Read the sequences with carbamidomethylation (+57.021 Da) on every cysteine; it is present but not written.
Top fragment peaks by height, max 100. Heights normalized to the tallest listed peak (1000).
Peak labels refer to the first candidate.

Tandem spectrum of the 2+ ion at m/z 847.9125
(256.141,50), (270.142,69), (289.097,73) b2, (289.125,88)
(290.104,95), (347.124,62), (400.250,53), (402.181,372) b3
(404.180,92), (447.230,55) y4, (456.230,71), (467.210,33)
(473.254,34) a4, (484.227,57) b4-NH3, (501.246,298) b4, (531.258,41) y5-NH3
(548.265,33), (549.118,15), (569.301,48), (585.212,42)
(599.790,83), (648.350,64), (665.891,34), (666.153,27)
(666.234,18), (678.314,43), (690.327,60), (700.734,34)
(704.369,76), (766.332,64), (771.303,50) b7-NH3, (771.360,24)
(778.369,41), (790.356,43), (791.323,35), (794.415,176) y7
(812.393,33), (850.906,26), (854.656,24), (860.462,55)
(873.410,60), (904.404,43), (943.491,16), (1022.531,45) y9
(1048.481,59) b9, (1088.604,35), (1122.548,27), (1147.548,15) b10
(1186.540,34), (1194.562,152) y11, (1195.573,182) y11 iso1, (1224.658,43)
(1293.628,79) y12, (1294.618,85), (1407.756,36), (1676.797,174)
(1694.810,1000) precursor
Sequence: CQLVGDDLFVTNSAR (prob. 0.99)
Modifications: only the fixed ones
Precursor mass error: +0.6 ppm
Bond coverage: 8 of 14
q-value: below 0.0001
Observed mass: 1693.810 Da
Order not fixed by the main ion series: C1-Q2, G5-D6, D7-L8, N12-R15

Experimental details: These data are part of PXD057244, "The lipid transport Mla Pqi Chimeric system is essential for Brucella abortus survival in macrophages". Taxon: Brucella abortus. The sample: material: cell lysate; extract: Strep-tag affinity pull-down of MpcA (MagStrep XT beads). The proteins had been digested by trypsin. Tandem mass spectra were obtained on timsTOF Pro.